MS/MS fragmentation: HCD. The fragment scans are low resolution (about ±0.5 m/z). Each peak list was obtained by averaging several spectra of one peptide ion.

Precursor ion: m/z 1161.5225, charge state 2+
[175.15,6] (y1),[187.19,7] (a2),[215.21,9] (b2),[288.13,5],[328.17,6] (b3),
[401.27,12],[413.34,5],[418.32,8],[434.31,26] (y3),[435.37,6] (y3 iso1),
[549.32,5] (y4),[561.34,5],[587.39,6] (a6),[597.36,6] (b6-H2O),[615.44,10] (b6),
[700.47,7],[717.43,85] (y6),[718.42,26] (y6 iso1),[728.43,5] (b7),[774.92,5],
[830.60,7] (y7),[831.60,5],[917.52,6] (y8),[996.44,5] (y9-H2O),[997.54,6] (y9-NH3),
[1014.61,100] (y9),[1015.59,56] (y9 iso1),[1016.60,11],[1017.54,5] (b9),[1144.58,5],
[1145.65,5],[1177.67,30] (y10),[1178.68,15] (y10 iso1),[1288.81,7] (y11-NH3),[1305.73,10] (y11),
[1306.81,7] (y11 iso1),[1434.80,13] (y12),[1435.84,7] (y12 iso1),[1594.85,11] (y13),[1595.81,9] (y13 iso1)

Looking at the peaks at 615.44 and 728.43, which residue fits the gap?
Here the gap is 112.99, a match for leucine or isoleucine (L/I) with its residue mass of 113.08.

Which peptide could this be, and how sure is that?
DVIDGDLC(+57.02)EQYPSLPADMQR, 99%

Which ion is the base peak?
Peak m/z 1014.61 -> y9: the last 9 residues (PSLPADMQR), charge 1+.

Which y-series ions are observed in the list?
y1, y3, y4, y6, y7, y8, y9, y10, y11, y12 and y13.

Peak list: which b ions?
b2, b3, b6, b7 and b9.